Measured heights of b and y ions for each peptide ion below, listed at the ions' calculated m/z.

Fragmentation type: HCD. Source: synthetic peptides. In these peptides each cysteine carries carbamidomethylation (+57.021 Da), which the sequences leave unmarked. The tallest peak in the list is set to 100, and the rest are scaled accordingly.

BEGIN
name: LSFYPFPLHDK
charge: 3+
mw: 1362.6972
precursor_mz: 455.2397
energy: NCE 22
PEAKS
147.113=1.6% [y1]
201.123=27.8% [b2]
262.140=2.6% [y2]
305.171=24.9% [y5^2]
348.192=5.2% [b3]
378.706=2.6% [y6^2]
399.199=8.1% [y3]
427.232=86.1% [y7^2]
508.764=50.1% [y8^2]
511.255=15.4% [b4]
512.283=7.7% [y4]
582.298=23.4% [y9^2]
608.308=26.6% [b5]
609.336=100.0% [y5]
625.814=40.0% [y10^2]
755.376=4.2% [b6]
756.404=8.8% [y6]
852.429=0.4% [b7]
853.457=76.8% [y7]
1016.520=5.5% [y8]
END

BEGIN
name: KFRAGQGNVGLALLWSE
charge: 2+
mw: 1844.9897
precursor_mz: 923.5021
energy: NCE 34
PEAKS
148.060=10.6% [y1]
235.092=21.4% [y2]
421.172=22.0% [y3]
430.230=2.6% [b8^2]
432.272=3.6% [b3]
479.764=8.4% [b9^2]
503.309=2.2% [b4]
508.275=20.5% [b10^2]
534.256=1.9% [y4]
560.330=2.5% [b5]
564.817=59.9% [b11^2]
600.336=100.0% [b12^2]
647.340=2.3% [y5]
656.878=72.9% [b13^2]
688.389=6.3% [b6]
713.420=28.3% [b14^2]
745.410=4.2% [b7]
806.460=8.9% [b15^2]
831.461=2.5% [y7]
849.976=10.3% [b16^2]
859.453=16.5% [b8]
859.455=16.5% [y16^2]
958.522=13.6% [b9]
1015.543=13.0% [b10]
1128.627=14.8% [b11]
1199.664=20.6% [b12]
1312.748=20.2% [b13]
1425.833=15.3% [b14]
END

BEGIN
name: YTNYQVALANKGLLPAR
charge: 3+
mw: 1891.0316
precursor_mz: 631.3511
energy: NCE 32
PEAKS
175.119=13.1% [y1]
246.156=1.4% [y2]
265.118=39.4% [b2]
343.209=63.4% [y3]
377.750=7.8% [y7^2]
379.161=29.7% [b3]
434.772=9.3% [y8^2]
456.293=28.9% [y4]
470.290=14.6% [y9^2]
526.832=19.7% [y10^2]
542.225=9.1% [b4]
562.351=48.9% [y11^2]
569.377=15.1% [y5]
611.885=56.0% [y12^2]
626.398=100.0% [y6]
670.283=2.3% [b5]
675.914=50.3% [y13^2]
754.493=23.7% [y7]
757.446=53.5% [y14^2]
814.468=73.9% [y15^2]
864.991=38.3% [y16^2]
868.536=43.4% [y8]
939.573=64.2% [y9]
1052.657=37.4% [y10]
1123.695=60.6% [y11]
1222.763=29.7% [y12]
1350.822=4.1% [y13]
END

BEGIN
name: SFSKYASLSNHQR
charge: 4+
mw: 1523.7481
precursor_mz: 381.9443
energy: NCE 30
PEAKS
175.119=80.2% [y1]
220.622=19.8% [y3^2]
235.108=55.4% [b2]
303.178=43.7% [y2]
321.159=31.6% [y5^2]
322.140=14.1% [b3]
377.701=22.0% [y6^2]
421.217=40.1% [y7^2]
430.890=11.3% [y11^3]
440.236=44.2% [y3]
450.235=15.5% [b4]
456.736=33.0% [y8^2]
538.268=45.5% [y9^2]
554.279=38.4% [y4]
641.311=100.0% [y5]
684.335=9.4% [b6]
754.395=20.4% [y6]
841.427=43.6% [y7]
912.465=23.4% [y8]
END

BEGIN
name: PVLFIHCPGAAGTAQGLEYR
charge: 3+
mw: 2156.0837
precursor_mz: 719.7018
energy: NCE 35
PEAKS
175.119=50.6% [y1]
197.128=100.0% [b2]
310.213=29.7% [b3]
338.182=14.1% [y2]
434.231=3.7% [b7^2]
457.281=7.0% [b4]
467.225=5.9% [y3]
580.309=7.2% [y4]
582.305=3.3% [b11^2]
637.330=30.1% [y5]
645.826=3.2% [y13^2]
661.340=5.3% [b13^2]
707.424=3.8% [b6]
765.389=15.7% [y6]
836.426=17.6% [y7]
867.455=7.3% [b7]
910.462=5.5% [b18^2]
937.474=8.8% [y8]
994.495=14.7% [y9]
1065.532=8.7% [y10]
1290.644=15.1% [y13]
END